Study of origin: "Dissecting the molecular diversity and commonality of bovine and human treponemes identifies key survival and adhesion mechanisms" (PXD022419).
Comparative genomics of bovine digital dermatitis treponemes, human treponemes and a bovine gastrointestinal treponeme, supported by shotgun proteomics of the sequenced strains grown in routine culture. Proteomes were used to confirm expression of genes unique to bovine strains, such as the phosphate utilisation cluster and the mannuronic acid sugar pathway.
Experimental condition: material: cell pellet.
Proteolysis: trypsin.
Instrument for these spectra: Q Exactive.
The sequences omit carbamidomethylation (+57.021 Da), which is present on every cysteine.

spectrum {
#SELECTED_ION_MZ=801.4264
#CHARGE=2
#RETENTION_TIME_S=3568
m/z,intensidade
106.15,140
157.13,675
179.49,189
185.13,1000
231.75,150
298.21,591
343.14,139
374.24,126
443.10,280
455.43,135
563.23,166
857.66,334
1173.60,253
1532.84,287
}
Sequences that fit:
- AILMPMNLAASDGVAK - 90%
Mods: none
Chemical formula: C69H120N18O21S2
Monoisotopic mass: 1600.8317 Da
Precursor error: +4.1 ppm
Intensity explained: 59%
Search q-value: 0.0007
Residues whose order the peaks leave open: A1-I2, P5-D12, G13-K16
Ions assigned: 157.13 [a2]; 185.13 [b2]; 298.21 [b3]; 374.24 [y4]; 1173.60 [y12]